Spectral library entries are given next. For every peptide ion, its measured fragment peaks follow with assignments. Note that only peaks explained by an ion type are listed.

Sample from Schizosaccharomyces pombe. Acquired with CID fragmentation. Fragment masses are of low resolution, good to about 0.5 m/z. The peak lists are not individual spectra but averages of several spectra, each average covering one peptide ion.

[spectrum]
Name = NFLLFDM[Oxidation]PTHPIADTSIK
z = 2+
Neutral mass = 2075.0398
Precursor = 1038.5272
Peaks
844.50 / 999 "y8+"
1179.60 / 946 "y11+"
1326.60 / 593 "y12+"
1628.60 / 516 "b14+"
1180.70 / 502 "y11+ isotope"
448.40 / 410 "y4+"
1232.60 / 394 "b10+"
375.20 / 327 "b3+"
1442.70 / 302 "b12+"
1629.70 / 299 "b14+ isotope"
845.50 / 296 "y8+ isotope"
851.50 / 296 "y15++"
795.10 / 197 "y14++"
1588.80 / 190 "y14+"
1441.60 / 166 "y13+"
750.40 / 155 "b6+"
1233.60 / 137 "b10+ isotope"
635.40 / 134 "b5+"
590.30 / 134 "y11++"
880.40 / 133 "b7-NH3+"
897.40 / 131 "b7+"
Confidence: high, 99%